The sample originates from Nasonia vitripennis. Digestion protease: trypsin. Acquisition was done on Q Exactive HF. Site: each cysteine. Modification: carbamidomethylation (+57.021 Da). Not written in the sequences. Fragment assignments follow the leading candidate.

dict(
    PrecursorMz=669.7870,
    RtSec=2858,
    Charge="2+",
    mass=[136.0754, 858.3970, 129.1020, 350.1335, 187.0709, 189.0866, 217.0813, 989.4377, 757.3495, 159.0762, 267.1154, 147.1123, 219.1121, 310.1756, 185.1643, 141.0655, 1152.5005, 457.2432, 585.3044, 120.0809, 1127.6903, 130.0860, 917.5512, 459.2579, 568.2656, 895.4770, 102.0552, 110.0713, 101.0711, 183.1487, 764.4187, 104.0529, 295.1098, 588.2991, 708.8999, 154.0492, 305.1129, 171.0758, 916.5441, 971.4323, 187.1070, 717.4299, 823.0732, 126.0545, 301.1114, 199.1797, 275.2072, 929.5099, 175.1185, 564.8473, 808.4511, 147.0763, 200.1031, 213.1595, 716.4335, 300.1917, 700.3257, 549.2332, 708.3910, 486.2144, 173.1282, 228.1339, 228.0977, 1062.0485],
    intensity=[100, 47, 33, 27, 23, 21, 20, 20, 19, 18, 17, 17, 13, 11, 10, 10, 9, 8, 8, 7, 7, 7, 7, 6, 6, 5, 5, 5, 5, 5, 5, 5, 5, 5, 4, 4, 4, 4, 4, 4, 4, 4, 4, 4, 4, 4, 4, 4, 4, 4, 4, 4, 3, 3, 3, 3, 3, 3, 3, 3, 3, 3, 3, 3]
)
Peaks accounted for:
y1 +K 147.1123
y2 +Y 310.1756
y3 +F 457.2432
y4 +Q 585.3044
y5 +D 700.3257
y6 +G 757.3495
y7 +T 858.3970
y8 +M 989.4377
y9 +Y 1152.5005
b2 +GE 187.0709
b3 +Y 350.1335
y1-H2O 129.1020
y1-NH3 130.0860
y8-H2O 971.4323
y8-H2O²⁺ 486.2144
a2 159.0762
int YM-CO 267.1154
int YM 295.1098
int GDQ 301.1114
imm(Q) 101.0711
imm(E) 102.0552
imm(M) 104.0529
imm(F) 120.0809
imm(Y) 136.0754
Hits:
1) GEYMTGDQFYK (almost certain, 99%)
Formula: C60H83N13O20S; Calculated monoisotopic mass: 1337.5598 Da; Precursor mass error: -0.3 ppm; Bonds covered: 9 of 10; Observed mass: 1337.559 Da